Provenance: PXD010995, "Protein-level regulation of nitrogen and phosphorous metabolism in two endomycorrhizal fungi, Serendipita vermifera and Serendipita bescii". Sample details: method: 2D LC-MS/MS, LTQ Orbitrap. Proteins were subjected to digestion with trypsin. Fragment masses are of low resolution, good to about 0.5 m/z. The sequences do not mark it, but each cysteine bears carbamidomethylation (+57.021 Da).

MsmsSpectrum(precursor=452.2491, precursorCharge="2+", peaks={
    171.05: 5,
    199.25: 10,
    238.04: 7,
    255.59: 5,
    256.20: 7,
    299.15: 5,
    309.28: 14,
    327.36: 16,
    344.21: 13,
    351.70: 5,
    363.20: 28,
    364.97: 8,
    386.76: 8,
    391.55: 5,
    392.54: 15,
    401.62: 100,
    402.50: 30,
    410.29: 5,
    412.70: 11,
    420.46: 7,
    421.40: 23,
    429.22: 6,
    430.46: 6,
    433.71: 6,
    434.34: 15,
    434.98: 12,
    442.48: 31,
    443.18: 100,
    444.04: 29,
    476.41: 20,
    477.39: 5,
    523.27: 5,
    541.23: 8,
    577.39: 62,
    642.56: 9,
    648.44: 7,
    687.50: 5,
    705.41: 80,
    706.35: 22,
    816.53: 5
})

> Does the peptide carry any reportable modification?
Nope.

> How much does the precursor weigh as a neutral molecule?
The value is 902.484 Da, the product of (m/z − 1.00728) and 2.

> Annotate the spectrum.
  171.05 a2
  199.25 b2
  238.04 b3-H2O
  256.20 b3
  299.15 a4
  309.28 b4-H2O
  327.36 b4
  363.20 y3
  401.62 y8^2
  410.29 b5-H2O
  443.18 precursor-H2O^2
  476.41 y4
  477.39 y4 isotope
  523.27 b6-H2O
  541.23 b6
  577.39 y5
  648.44 y6
  687.50 y7-H2O
  705.41 y7
  706.35 y7 isotope

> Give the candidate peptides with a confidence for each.
TPGATLSTR (high)

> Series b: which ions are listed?
b2, b3, b4 and b6.

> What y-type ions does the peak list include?
y3, y4, y5, y6, y7 and y8.

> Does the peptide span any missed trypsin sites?
Zero.